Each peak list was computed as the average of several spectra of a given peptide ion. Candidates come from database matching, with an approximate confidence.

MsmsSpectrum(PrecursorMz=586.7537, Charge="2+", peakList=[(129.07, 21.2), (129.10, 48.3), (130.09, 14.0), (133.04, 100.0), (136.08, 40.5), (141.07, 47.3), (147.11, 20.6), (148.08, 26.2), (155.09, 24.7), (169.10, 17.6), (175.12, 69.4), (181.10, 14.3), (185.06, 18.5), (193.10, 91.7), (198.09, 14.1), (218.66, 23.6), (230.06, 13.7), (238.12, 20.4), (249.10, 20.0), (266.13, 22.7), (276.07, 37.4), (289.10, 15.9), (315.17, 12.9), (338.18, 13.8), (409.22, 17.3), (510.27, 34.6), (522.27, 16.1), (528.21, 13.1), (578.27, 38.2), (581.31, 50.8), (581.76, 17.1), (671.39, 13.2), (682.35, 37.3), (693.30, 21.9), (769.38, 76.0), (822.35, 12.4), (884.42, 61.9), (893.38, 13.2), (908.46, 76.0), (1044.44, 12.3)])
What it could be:
#1 GAC[+57.0215]DSTATAYR, probability 99%
Explained intensity: 44%
Explained peaks: 129.07 [b2+], 133.04 [immonium C(cam)], 136.08 [immonium Y], 175.12 [y1+], 289.10 [b3+], 338.18 [y2+], 409.22 [y3+], 510.27 [y4+], 581.31 [y5+], 682.35 [y6+], 769.38 [y7+], 884.42 [y8+], 1044.44 [y9+]

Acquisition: In terms of species, the sample is from Escherichia coli. Fragmentation | HCD.